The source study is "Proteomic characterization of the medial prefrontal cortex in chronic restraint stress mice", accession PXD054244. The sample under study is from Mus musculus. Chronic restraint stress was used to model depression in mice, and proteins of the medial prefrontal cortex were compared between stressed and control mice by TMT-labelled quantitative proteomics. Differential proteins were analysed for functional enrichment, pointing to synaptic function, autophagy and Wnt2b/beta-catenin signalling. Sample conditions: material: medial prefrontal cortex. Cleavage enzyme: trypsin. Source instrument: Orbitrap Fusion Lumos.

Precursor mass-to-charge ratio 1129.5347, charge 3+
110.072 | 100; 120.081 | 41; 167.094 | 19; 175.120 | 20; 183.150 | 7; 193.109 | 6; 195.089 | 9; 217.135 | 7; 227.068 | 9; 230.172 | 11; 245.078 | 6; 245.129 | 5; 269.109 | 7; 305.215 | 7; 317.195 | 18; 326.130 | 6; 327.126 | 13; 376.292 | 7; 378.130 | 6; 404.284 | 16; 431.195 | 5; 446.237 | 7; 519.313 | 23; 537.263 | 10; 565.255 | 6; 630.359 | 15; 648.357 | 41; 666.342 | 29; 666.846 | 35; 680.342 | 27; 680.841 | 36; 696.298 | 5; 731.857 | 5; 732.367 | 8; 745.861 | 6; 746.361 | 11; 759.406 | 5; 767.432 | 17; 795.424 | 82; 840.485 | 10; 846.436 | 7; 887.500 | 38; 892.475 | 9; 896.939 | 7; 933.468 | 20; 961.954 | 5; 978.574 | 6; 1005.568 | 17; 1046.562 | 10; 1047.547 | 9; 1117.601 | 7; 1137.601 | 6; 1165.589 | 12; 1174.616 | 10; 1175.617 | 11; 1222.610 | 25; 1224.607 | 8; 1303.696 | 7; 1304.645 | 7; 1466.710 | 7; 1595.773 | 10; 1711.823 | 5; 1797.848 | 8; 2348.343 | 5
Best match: [TMTpro]-VDEFPLC[Carbamidomethyl]GHMVSDEYEQLSSEALEAAR
Confidence: 99%
Not ruled out: none close
Chemical formula: C139[13C]7H225N35[15N]2O51S2
Theoretical neutral mass: 3385.5767 Da
Mass error: +1.6 ppm
Share of listed intensity explained: 73%
Backbone bonds with an ion: 22 of 26
Neutral mass: 3385.582 Da
Order taken from the database: S12-D13, Y15-E16, A22-L23
Fragment annotation: 175.120 -> y1 +R; 317.195 -> y3 +AA; 446.237 -> y4 +E; 630.359 -> y6 +AL; 759.406 -> y7 +E; 846.436 -> y8 +S; 933.468 -> y9 +S; 1046.562 -> y10 +L; 1174.616 -> y11 +Q; 1466.710 -> y13 +YE; 1595.773 -> y14 +E; 1797.848 -> y16 +SD; 404.284 -> b1 +[TMTpro]-V; 519.313 -> b2 +D; 648.357 -> b3 +E; 795.424 -> b4 +F; 892.475 -> b5 +P; 1005.568 -> b6 +L; 1165.589 -> b7 +C[Carbamidomethyl]; 1222.610 -> b8 +G; 680.342 -> b9++ +H; 745.861 -> b10++ +M; 376.292 -> a1; 767.432 -> a4; 1137.601 -> a7; 167.094 -> GH-CO internal; 195.089 -> GH internal; 217.135 -> FP-CO internal; 227.068 -> DE-H2O internal; 245.078 -> DE internal; 245.129 -> FP internal; 269.109 -> HM internal; 326.130 -> GHM internal; 565.255 -> PLC[Carbamidomethyl]GH internal; 696.298 -> PLC[Carbamidomethyl]GHM internal; 110.072 -> Imm-H; 120.081 -> Imm-F; 305.215 -> intact tag; 680.841 -> b9++ 13C; 1175.617 -> y11 13C